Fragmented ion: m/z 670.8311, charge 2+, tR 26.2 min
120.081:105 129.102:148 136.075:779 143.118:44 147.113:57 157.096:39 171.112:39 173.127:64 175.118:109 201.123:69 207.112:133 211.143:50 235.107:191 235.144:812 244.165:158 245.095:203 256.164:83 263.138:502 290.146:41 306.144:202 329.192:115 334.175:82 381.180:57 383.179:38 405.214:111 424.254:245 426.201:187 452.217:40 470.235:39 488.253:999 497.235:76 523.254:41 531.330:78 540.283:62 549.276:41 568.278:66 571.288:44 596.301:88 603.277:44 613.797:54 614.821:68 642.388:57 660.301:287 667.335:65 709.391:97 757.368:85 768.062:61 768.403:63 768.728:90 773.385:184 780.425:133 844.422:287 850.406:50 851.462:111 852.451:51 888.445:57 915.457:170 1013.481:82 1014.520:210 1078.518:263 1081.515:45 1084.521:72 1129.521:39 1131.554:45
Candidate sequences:
1. YVYAAIGDPM(+15.99)PK, probability 99%
Modified residues: oxidation on M10 | Molecular formula: C62H93N13O18S | Precursor error: -0.4 ppm | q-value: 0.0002 | Measured neutral mass: 1339.648 Da | Order taken from the database: Y1-V2, P9-M10
Labelled peaks:
| m/z | ion |
|---|---|
| 129.102 | y1-H2O |
| 136.075 | imm(Y) |
| 143.118 | internal-IG-CO |
| 147.113 | y1 |
| 171.112 | internal-IG |
| 207.112 | internal-YA-CO |
| 235.107 | internal-YA |
| 235.144 | a2 |
| 244.165 | y2 |
| 245.095 | internal-PM(+15.99) |
| 256.164 | internal-AAI |
| 263.138 | b2 |
| 306.144 | internal-YAA |
| 334.175 | internal-VYA |
| 405.214 | internal-VYAA |
| 424.254 | y4-CH4SO |
| 426.201 | b3 |
| 488.253 | y4 |
| 497.235 | b4 |
| 540.283 | a5 |
| 568.278 | b5 |
| 596.301 | y6-CH4SO |
| 603.277 | y5 |
| 660.301 | y6 |
| 709.391 | y7-CH4SO |
| 773.385 | y7 |
| 780.425 | y8-CH4SO |
| 844.422 | y8 |
| 851.462 | y9-CH4SO |
| 915.457 | y9 |
| 1014.520 | y10-CH4SO |
| 1078.518 | y10 |

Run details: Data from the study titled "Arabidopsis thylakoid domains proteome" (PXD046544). The sample material stems from Arabidopsis thaliana. Sample details: strain: Col-0; genotype: wild type; material: thylakoid stroma lamellae fraction. Digestion enzyme: trypsin. Mass spectrometer Q Exactive, fragmentation HCD.